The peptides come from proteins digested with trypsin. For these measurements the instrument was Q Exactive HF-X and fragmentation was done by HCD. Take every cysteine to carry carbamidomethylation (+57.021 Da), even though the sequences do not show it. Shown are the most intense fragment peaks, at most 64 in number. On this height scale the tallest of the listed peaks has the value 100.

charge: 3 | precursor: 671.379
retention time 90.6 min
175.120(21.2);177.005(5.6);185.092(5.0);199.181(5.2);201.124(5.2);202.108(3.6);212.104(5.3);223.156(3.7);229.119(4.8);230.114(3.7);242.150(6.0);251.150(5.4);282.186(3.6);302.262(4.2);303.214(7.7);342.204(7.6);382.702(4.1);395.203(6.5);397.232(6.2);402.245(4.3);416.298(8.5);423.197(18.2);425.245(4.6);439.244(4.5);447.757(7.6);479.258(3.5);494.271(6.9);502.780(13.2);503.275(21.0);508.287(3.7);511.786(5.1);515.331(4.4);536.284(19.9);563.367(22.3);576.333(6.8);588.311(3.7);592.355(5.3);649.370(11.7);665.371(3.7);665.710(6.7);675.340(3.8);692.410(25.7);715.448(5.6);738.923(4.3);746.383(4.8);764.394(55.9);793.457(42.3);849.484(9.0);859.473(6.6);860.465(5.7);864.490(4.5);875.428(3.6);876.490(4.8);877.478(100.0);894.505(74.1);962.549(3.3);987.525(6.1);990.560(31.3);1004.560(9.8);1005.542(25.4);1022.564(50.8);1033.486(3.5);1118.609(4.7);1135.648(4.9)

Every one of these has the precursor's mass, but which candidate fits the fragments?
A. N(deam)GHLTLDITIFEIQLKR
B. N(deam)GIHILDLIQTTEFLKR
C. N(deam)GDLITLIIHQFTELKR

It is B, N(deam)GIHILDLIQTTEFLKR. A count of matched b and y ions gives 5 for A, 23 for B and 5 for C.

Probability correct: 0.95
Interpreted peaks: {"y1": 175.12, "int(LD-CO)": 201.12, "b4²⁺": 212.10, "int(IH-CO)": 223.16, "int(LD)": 229.12, "int(QT)": 230.11, "int(IQ)": 242.15, "int(IH)": 251.15, "y4²⁺": 282.19, "y2": 303.21, "int(ILD)": 342.20, "b7²⁺": 382.70, "a4": 395.20, "y6²⁺": 397.23, "y3": 416.30, "b4": 423.20, "b8²⁺": 439.24, "y7²⁺": 447.76, "int(HILD)": 479.26, "y8-H2O²⁺": 502.78, "y8-NH3²⁺": 503.28, "a5": 508.29, "y8²⁺": 511.79, "b5": 536.28, "y4": 563.37, "y14³⁺": 576.33, "b6": 649.37, "prec-H2O³⁺": 665.37, "prec-H2O³⁺ iso1": 665.71, "y5": 692.41, "y12²⁺": 738.92, "b7-H2O": 746.38, "b7": 764.39, "y6": 793.46, "a8": 849.48, "b8-H2O": 859.47, "y7-H2O": 876.49, "b8": 877.48, "y7": 894.51, "b9": 990.56, "y8-H2O": 1004.56, "y8-NH3": 1005.54, "y8": 1022.56, "y9": 1135.65}